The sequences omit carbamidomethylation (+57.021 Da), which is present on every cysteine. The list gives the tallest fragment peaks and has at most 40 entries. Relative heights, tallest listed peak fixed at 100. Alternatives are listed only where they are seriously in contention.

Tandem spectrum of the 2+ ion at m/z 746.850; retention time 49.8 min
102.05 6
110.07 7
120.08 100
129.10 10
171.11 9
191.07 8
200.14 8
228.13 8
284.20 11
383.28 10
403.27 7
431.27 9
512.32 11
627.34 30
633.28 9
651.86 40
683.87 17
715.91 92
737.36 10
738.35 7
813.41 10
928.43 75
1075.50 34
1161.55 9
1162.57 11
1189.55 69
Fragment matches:
- y2+, 191.07
- b3+, 383.28
- b4+, 512.32
- b5+, 627.34
- b7+, 813.41
- b8+, 928.43
- b9+, 1075.50
- b10+, 1189.55
- a10+, 1161.55
- int. LG, 171.11
- int. NL-CO, 200.14
- int. NL, 228.13
- imm. E, 102.05
- imm. F, 120.08
Possible identities: {"RLLEDGEDFNLGD": "99%"}
Modifications: none; Chemical formula: C63H97N17O25; Monoisotopic mass: 1491.6842 Da; Share of listed intensity explained: 63%; Bond coverage: 8 of 12; From protein: Keratin, type I cytoskeletal 18 (KRT18, P05783); Peptide ends: one end was not made by the enzyme

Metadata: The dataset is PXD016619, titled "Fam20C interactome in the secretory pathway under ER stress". The sample derives from Homo sapiens. The study asks how the secretory pathway kinase Fam20C acts during ER stress. HepG2 cells expressing FLAG-tagged Fam20C were treated with DMSO or thapsigargin, and Fam20C-interacting proteins were immunoprecipitated and identified by LC-MS/MS. PDI immunoprecipitates were also analysed to map phosphorylation sites. Sample details: strain: HepG2; material: cells; genotype: FLAG-tagged Fam20C overexpression; extract: anti-FLAG immunoprecipitation, in-gel digest. Enzymatic digestion was performed using trypsin. Spectra were recorded on Q Exactive using HCD fragmentation.